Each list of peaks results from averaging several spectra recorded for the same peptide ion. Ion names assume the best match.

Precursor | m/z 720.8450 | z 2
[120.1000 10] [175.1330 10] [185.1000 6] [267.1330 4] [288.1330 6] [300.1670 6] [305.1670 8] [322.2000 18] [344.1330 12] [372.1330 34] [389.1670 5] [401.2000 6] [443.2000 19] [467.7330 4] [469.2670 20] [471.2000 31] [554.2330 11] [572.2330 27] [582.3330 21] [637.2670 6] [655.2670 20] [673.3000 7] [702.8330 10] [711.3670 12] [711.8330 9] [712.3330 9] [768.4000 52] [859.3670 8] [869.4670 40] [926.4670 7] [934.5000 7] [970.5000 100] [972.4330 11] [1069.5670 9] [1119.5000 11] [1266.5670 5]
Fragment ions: y_2-17 = 305.1670 | y_2 = 322.2000 | a_3 = 344.1330 | b_3 = 372.1330 | int(TTGE) = 389.1670 | int(TGEL) = 401.2000 | a_4 = 443.2000 | y_3 = 469.2670 | b_4 = 471.2000 | b_5-18 = 554.2330 | b_5 = 572.2330 | y_4 = 582.3330 | b_6-18 = 655.2670 | b_6 = 673.3000 | y_5 = 711.3670 | precursor-18^2 = 711.8330 | precursor-17^2 = 712.3330 | y_6 = 768.4000 | b_8 = 859.3670 | y_7 = 869.4670 | y_8 = 970.5000 | b_9 = 972.4330 | y_9 = 1069.5670 | b_10 = 1119.5000 | b_11 = 1266.5670
Matches:
- C(pyrocam)DLVTTGELFFR | 0.99
Calculated mass: 1439.6755 Da
Cleavages seen: 9 of 11
Stretches of unproven order: C1-L3

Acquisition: The sample analysed here came from Rattus norvegicus. The experiment used CID for fragmentation.